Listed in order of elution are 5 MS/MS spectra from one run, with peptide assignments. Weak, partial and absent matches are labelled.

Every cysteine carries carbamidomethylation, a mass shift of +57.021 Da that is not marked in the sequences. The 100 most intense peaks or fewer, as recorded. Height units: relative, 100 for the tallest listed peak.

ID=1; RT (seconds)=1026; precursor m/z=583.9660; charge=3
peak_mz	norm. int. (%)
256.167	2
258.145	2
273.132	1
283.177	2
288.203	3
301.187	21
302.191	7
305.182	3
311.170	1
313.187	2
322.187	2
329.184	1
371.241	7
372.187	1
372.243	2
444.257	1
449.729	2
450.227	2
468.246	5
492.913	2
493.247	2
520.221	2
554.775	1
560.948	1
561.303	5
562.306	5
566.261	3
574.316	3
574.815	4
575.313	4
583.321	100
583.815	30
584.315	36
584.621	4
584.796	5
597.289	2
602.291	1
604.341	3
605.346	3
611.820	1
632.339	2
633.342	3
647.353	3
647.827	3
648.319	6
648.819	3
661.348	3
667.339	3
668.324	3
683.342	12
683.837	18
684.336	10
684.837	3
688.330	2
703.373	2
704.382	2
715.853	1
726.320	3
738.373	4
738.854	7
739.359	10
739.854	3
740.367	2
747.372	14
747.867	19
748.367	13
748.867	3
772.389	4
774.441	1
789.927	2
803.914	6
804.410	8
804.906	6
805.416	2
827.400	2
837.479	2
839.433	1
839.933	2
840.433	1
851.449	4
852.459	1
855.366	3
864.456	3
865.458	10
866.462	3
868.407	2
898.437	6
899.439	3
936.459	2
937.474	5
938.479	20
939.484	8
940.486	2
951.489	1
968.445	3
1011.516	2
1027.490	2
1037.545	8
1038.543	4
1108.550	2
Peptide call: AAIQAGRDDLAAQ(+0.98)YASK
Conf.: more likely than not, 75%
Not ruled out: AAIQAGRDDLAAQYASK with an M+1 precursor (less likely, 25%)
Neutral mass: 1748.876 Da
Fragment annotation for the leading candidate:
305.182 y(3)+
468.246 y(4)+
597.289 y(5)+
668.324 y(6)+
739.359 y(7)+
648.319 y(12)++
683.837 y(13)++
747.867 y(14)++
804.410 y(15)++
839.933 y(16)++
256.167 b(3)+
898.437 b(9)+
449.729 b(9)++
1011.516 b(10)+
738.854 y(14)-H2O++
313.187 internal AIQ
450.227 b(9)++ 13C
648.819 y(12)++ 13C
684.336 y(13)++ 13C
684.837 y(13)++ 13C2
740.367 y(7)+ 13C
748.367 y(14)++ 13C
748.867 y(14)++ 13C2
804.906 y(15)++ 13C
840.433 y(16)++ 13C
899.439 b(9)+ 13C

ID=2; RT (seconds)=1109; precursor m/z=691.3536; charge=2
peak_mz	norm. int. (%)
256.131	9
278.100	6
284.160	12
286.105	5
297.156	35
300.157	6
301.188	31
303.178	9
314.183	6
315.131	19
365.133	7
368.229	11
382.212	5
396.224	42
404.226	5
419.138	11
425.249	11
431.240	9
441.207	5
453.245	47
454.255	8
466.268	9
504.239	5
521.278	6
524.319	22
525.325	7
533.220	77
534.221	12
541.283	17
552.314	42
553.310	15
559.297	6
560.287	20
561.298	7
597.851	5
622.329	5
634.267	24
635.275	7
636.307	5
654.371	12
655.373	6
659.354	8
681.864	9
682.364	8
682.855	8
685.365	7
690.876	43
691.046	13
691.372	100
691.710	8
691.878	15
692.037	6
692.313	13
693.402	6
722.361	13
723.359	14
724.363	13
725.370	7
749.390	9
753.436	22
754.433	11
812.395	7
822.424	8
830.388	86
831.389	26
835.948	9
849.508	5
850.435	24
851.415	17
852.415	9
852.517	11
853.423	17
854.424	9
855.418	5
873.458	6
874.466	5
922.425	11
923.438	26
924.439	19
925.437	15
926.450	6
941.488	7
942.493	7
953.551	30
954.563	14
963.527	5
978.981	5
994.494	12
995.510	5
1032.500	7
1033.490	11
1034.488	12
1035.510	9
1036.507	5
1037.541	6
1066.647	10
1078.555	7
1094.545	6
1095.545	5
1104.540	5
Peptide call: GVPGAAVPVTPASSGD
Conf.: highly likely, 90%
Precursor mass error: +3.0 ppm | Source protein: histidine kinase (mokA, Q9AJP5) | Neutral mass: 1380.693 Da | Specificity: one end was not made by the enzyme
Fragment annotation:
278.100 y(3)+
365.133 y(4)+
533.220 y(6)+
634.267 y(7)+
830.388 y(9)+
382.212 b(5)+
453.245 b(6)+
552.314 b(7)+
425.249 a(6)+
524.319 a(7)+
256.131 internal PAS
297.156 internal PGAA
396.224 internal PGAAV
466.268 internal PVTPA
525.325 a(7)+ 13C
534.221 y(6)+ 13C
635.275 y(7)+ 13C
831.389 y(9)+ 13C

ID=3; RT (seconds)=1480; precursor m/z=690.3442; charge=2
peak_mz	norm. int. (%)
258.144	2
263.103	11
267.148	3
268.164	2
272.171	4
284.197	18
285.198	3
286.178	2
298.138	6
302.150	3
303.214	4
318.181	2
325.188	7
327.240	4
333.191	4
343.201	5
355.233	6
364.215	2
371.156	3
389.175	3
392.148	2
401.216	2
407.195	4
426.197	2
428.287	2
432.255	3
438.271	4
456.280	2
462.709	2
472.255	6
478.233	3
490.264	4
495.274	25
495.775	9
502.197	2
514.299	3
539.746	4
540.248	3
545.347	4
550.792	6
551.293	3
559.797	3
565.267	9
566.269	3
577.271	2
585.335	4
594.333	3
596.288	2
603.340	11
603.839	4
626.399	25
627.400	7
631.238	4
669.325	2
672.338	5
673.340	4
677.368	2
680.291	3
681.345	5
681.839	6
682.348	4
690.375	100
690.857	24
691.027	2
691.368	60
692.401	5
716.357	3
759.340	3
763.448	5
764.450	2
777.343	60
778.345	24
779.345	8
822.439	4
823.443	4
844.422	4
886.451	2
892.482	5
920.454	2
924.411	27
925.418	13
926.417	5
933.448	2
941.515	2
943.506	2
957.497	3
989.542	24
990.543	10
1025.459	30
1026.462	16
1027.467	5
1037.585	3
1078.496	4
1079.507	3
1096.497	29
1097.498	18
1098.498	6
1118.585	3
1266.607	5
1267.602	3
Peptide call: LGIATFPDSAMEK
Conf.: almost certain, 99%
Precursor mass error: -4.6 ppm | Source protein: diguanylate cyclase (HNV28_36875, A0A7Y4IR32) | Neutral mass: 1378.674 Da | Specificity: one end was not made by the enzyme
Fragment annotation:
407.195 y(3)+
478.233 y(4)+
565.267 y(5)+
680.291 y(6)+
777.343 y(7)+
389.175 y(7)++
924.411 y(8)+
462.709 y(8)++
1025.459 y(9)+
1096.497 y(10)+
1266.607 y(12)+
284.197 b(3)+
355.233 b(4)+
456.280 b(5)+
258.144 y(2)-H2O+
759.340 y(7)-H2O+
1078.496 y(10)-H2O+
539.746 y(10)-H2O++
596.288 y(11)-H2O++
438.271 b(5)-H2O+
585.335 b(6)-H2O+
327.240 a(4)+
428.287 a(5)+
681.345 prec-H2O++
681.839 prec-NH3++
268.164 internal IAT-H2O
286.178 internal IAT
371.156 internal PDSA
502.197 internal PDSAM
631.238 internal PDSAME
285.198 b(3)+ 13C
540.248 y(10)-H2O++ 13C
566.269 y(5)+ 13C
778.345 y(7)+ 13C
779.345 y(7)+ 13C2
925.418 y(8)+ 13C
926.417 y(8)+ 13C2
1026.462 y(9)+ 13C
1027.467 y(9)+ 13C2
1079.507 y(10)-H2O+ 13C
1097.498 y(10)+ 13C
1098.498 y(10)+ 13C2
1267.602 y(12)+ 13C

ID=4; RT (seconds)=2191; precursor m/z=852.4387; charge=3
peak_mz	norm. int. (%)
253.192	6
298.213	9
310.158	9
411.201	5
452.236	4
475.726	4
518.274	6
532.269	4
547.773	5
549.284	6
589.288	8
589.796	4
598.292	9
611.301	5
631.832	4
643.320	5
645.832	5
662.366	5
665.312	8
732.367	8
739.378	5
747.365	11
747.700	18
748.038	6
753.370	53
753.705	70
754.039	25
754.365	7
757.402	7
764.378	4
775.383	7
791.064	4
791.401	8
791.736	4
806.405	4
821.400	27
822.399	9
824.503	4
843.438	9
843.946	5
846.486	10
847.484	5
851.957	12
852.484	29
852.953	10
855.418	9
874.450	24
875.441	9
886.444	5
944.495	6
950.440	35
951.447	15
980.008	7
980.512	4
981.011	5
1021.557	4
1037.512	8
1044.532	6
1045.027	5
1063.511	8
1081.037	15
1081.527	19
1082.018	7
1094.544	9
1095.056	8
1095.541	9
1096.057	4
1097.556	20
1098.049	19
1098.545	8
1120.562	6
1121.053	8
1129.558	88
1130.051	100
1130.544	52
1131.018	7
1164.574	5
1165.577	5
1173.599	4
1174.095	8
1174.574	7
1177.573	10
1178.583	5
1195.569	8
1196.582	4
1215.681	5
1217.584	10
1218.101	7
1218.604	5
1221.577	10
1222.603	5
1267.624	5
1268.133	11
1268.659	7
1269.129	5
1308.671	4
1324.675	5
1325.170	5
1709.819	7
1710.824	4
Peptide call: IALPPK(+226.08)PEVYGTIEGVM(+15.99)SHFK
Conf.: highly likely, 90%
Precursor mass error: -0.8 ppm | Source protein: NADH-quinone oxidoreductase subunit D (nuoD, Q1D8S7) | Neutral mass: 2554.294 Da
Fragment annotation:
518.274 y(4)+
665.312 y(5)+
764.378 y(6)+
821.400 y(7)+
411.201 y(7)++
950.440 y(8)+
475.726 y(8)++
1063.511 y(9)+
532.269 y(9)++
1164.574 y(10)+
1221.577 y(11)+
611.301 y(11)++
1709.819 y(15)+
855.418 y(15)++
1081.037 y(17)++
1129.558 y(18)++
753.370 y(18)+++
791.064 y(19)+++
298.213 b(3)+
846.486 b(6)+
747.365 y(6)-NH3+
757.402 y(7)-CH4SO+
886.444 y(8)-CH4SO+
1097.556 y(18)-CH4SO++
1120.562 y(18)-H2O++
1177.573 y(19)-NH3++
549.284 internal PPK(+226.08)
775.383 internal PPK(+226.08)PE
874.450 internal PPK(+226.08)PEV
753.705 y(18)+++ 13C
754.039 y(18)+++ 13C2
791.401 y(19)+++ 13C
791.736 y(19)+++ 13C2
822.399 y(7)+ 13C
847.484 b(6)+ 13C
951.447 y(8)+ 13C
1098.049 y(18)-CH4SO++ 13C
1098.545 y(18)-CH4SO++ 13C2
1130.051 y(18)++ 13C
1130.544 y(18)++ 13C2
1165.577 y(10)+ 13C
1710.824 y(15)+ 13C

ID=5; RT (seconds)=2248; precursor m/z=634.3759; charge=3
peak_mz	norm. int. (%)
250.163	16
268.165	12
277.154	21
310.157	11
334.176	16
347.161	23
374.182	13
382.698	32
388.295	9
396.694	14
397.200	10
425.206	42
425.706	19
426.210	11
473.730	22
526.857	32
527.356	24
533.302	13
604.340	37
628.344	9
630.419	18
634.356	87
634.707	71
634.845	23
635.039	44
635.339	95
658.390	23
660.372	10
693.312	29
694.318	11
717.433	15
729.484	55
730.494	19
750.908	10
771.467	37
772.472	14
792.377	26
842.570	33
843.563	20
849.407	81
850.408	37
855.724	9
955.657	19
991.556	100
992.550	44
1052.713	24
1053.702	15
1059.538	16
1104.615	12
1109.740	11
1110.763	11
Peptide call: HSK(+226.08)NVGPLLVELLKK
Conf.: more likely than not, 70%
Neutral mass: 1900.106 Da
Fragment annotation:
388.295 y(3)+
630.419 y(5)+
729.484 y(6)+
842.570 y(7)+
955.657 y(8)+
1052.713 y(9)+
526.857 y(9)++
1109.740 y(10)+
693.312 b(4)+
347.161 b(4)++
792.377 b(5)+
396.694 b(5)++
849.407 b(6)+
425.206 b(6)++
473.730 b(7)++
1059.538 b(8)+
268.165 internal GPL
397.200 b(5)++ 13C
425.706 b(6)++ 13C
426.210 b(6)++ 13C2
527.356 y(9)++ 13C
694.318 b(4)+ 13C
730.494 y(6)+ 13C
850.408 b(6)+ 13C

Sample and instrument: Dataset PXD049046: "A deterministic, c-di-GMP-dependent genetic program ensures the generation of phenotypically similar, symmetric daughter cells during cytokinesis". The sample is from Myxococcus xanthus. The peptides come from proteins digested with trypsin. Fragmentation was carried out by HCD, with Orbitrap Exploris 480 as the instrument.